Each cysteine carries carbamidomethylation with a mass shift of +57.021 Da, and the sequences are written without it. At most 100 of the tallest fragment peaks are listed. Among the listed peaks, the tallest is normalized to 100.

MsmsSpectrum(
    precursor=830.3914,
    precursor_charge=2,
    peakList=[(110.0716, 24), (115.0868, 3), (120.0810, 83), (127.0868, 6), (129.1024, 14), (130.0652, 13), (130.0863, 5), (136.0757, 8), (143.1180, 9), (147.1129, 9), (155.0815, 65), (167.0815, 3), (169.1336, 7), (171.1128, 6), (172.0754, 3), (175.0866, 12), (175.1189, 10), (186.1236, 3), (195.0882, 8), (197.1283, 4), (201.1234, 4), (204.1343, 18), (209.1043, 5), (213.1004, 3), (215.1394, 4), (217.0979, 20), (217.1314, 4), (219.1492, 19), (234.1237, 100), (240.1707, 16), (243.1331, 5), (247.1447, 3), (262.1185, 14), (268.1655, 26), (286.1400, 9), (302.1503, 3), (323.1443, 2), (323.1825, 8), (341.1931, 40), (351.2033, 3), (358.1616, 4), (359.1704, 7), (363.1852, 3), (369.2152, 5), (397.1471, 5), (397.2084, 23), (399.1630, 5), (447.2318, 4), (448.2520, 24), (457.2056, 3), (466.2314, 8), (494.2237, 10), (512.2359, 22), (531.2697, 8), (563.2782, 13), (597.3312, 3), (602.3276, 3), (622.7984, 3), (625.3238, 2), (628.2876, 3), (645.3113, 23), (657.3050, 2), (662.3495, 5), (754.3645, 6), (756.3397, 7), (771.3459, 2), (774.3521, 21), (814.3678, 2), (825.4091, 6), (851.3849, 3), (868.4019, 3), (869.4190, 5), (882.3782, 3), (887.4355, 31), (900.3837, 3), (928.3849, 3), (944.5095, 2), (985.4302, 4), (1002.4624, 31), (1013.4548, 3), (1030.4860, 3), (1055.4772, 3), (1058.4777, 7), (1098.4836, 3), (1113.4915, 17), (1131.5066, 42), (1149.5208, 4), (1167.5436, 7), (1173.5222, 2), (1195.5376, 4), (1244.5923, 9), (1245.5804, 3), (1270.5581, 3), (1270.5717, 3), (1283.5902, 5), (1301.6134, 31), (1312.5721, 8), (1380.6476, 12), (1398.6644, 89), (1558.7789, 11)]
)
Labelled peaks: 147.1129 is y1 +K | 204.1343 is y2 +G | 341.1931 is y3 +H | 531.2697 is y4 +W[Trp->Kynurenin] | 645.3113 is y5 +N | 774.3521 is y6 +E | 887.4355 is y7 +L | 1002.4624 is y8 +D | 1131.5066 is y9 +E | 1244.5923 is y10 +I | 622.7984 is y10++ | 1301.6134 is y11 +G | 1398.6644 is y12 +P | 262.1185 is b2 +NF | 359.1704 is b3 +P | 129.1024 is y1-H2O | 130.0863 is y1-NH3 | 186.1236 is y2-H2O | 323.1825 is y3-H2O | 628.2876 is y5-NH3 | 756.3397 is y6-H2O | 985.4302 is y8-NH3 | 1113.4915 is y9-H2O | 1283.5902 is y11-H2O | 1380.6476 is y12-H2O | 399.1630 is b4-NH3 | 234.1237 is a2 | 127.0868 is int PG-CO | 143.1180 is int GI-CO | 155.0815 is int PG | 171.1128 is int GI | 195.0882 is int HG | 215.1394 is int IE-CO | 243.1331 is int IE | 268.1655 is int PGI | 302.1503 is int FPG | 358.1616 is int IED | 397.2084 is int PGIE | 512.2359 is int PGIED | 625.3238 is int PGIEDL | 110.0716 is H immonium | 120.0810 is F immonium
Shortlist:
* NFPGIEDLENW[Trp->Kynurenin]HGK (high, 90%)
Modifications: oxidation to kynurenine on W11
Chemical formula: C74H106N20O24
Precursor mass error: -0.4 ppm
Cleavages seen: 12 of 13
Precursor neutral mass: 1658.768 Da
Order not fixed by the main ion series: N1-F2

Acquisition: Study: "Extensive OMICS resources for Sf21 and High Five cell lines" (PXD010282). Species listed for the study: Spodoptera frugiperda and Trichoplusia ni. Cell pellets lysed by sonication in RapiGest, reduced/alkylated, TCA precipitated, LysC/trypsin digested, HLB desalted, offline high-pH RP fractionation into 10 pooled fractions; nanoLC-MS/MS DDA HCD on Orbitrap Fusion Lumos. Experimental condition: strain: Sf21; material: cells; extract: tryptic peptides, high pH reversed-phase prefractionated; method: MaxQuant Andromeda peak list, HCD FTMS. Cleavage enzyme: trypsin. Processing: isotope clusters collapsed and converted to charge 1; other peaks left as measured.